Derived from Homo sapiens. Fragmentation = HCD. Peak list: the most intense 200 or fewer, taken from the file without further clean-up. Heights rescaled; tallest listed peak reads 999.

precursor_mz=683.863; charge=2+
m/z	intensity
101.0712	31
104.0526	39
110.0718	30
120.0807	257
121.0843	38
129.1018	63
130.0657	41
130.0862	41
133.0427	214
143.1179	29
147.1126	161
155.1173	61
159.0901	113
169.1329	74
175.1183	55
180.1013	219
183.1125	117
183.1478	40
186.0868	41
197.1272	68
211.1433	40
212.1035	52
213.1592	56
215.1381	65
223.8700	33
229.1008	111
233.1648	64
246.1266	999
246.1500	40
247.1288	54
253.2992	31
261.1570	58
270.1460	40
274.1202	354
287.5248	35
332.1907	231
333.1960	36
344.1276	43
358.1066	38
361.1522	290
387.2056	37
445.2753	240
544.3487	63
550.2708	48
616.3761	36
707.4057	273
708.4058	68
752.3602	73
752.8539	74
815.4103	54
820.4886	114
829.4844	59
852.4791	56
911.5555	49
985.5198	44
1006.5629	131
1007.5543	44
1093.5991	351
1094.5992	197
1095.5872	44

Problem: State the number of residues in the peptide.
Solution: Peptide length = 11 residues.

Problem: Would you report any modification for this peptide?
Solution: Yes. Modification(s): carbamidomethylation on C1.

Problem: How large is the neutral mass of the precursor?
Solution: Evaluating 2 × (m/z − 1.00728) gives 1365.711 Da.

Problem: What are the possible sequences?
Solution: C[+57.0215]LSWLYVLGQK
Assignment confidence: 99%

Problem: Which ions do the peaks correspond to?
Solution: imm Q (101.0712) | y1-H2O (129.1018) | y1-NH3 (130.0862) | a1 (133.0427) | y1 (147.1126) | imm W (159.0901) | internal-GQ (186.0868) | internal-VL (213.1592) | a2 (246.1266) | a2 M+1 (247.1288) | b2 (274.1202) | y3 (332.1907) | y3 M+1 (333.1960) | b3 (361.1522) | y4 (445.2753) | y6 (707.4057) | y6 M+1 (708.4058) | y7 (820.4886) | y8 (1006.5629) | y9 (1093.5991) | y9 M+1 (1094.5992)

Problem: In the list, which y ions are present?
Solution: y1, y3, y4, y6, y7, y8 and y9.

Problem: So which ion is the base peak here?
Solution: Peak m/z 246.1266 -> a2: the first 2 residues (CL), charge 1+, minus CO.

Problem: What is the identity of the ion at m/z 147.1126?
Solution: Ion: y1. m/z: 147.1126. Corresponds to the last residue (K), charge 1+.